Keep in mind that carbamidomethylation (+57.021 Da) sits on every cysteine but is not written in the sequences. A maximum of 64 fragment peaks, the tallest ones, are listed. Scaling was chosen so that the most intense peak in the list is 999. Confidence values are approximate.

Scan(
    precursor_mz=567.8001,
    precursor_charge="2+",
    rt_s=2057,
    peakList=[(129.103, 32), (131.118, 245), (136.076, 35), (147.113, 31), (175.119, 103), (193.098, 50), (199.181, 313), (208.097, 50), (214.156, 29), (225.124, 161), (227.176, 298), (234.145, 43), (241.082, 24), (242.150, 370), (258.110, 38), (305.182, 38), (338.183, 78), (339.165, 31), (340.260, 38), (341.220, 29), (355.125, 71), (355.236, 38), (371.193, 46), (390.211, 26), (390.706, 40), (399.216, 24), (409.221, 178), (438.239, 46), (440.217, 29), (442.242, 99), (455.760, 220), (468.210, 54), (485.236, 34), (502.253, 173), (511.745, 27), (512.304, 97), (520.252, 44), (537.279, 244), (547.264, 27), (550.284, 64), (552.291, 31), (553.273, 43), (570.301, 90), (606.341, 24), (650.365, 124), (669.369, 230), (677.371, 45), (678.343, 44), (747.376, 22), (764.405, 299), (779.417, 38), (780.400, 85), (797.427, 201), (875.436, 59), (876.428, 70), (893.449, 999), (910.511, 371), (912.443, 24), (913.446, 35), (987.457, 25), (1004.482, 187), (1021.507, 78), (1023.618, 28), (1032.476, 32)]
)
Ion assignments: {"y1": 175.119, "y2": 338.183, "y3": 409.221, "y4": 537.279, "y5": 650.365, "y6": 764.405, "y7": 893.449, "y8": 1021.507, "b2": 242.150, "b3": 371.193, "b4": 485.236, "y4-NH3": 520.252, "y6-NH3": 747.376, "y7-H2O": 875.436, "y7-NH3": 876.428, "y8-NH3": 1004.482, "y8-H2O++": 502.253, "b2-NH3": 225.124, "b4-NH3": 468.210, "a2": 214.156, "internal-QE": 258.110, "imm. Y": 136.076}
Best match: LQENLQAYR (secure, 99%)
PTMs: none | Molecular formula: C49H79N15O16 | Theoretical neutral mass: 1133.5829 Da | Matched intensity: 50% | Species: Homo sapiens

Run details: Sample from Homo sapiens. Digested with trypsin. Fragmentation = HCD.